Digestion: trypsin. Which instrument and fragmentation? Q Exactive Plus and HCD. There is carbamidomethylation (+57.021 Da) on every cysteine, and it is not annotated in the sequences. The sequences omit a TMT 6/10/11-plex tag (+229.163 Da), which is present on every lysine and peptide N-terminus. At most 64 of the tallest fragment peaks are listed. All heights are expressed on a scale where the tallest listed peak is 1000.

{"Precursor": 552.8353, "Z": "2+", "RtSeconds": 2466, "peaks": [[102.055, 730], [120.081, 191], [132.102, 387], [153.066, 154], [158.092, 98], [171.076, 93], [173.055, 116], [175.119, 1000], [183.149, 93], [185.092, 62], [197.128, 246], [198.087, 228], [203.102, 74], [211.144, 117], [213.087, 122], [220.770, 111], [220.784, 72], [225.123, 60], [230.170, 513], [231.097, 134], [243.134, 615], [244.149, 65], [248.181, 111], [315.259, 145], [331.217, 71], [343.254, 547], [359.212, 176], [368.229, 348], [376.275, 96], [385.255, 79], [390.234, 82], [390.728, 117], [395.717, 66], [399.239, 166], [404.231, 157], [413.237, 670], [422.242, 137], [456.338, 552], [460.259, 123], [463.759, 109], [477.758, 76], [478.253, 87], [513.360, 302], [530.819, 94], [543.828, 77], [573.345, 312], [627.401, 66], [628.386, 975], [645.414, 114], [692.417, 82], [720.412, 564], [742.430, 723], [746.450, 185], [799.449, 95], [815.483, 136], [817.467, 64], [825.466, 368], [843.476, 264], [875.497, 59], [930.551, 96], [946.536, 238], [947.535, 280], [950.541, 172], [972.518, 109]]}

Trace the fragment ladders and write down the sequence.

With a charge of 2+, the precursor at m/z 552.8353 amounts to 1103.656 Da as a neutral molecule.

y ions read from the C-terminal end; the starting point is water plus a proton (19.018):
y1 175.119: +156.101 = R
y3 385.255: +210.136 = a gap consistent with L/I + P
y5 645.414: +260.159 = a gap consistent with F + L/I
y6 746.450: +101.036 = T
Delta mass, final y ion to intact peptide (MH+): 358.21 = E with the terminal +229.16

b ladder, starting at 1.007 for a proton, read from the N-terminus:
b1 359.212: +358.205 = E with the terminal +229.16
b2 460.259: +101.047 = T
b3 573.345: +113.086 = L/I
b4 720.412: +147.067 = F
b5 817.467: +97.055 = P
b6 930.551: +113.084 = L/I
Final b -> MH+ less water: 156.10 = R

ETLFPLR, calculated mass 1103.654 Da, is the peptide that was matched. These steps cannot tell L from I.

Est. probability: 0.99
Fragment ions: imm. E 102.055; imm. F 120.081; y1-NH3 158.092; y1 175.119; whole tag 230.170; a1 331.217; b1 359.212; y3-NH3 368.229; y3 385.255; b2 460.259; precursor-H2O^2 543.828; b3 573.345; y5-NH3 628.386; y5 645.414; a4 692.417; b4 720.412; y6 746.450; b5-H2O 799.449; b5 817.467; b6 930.551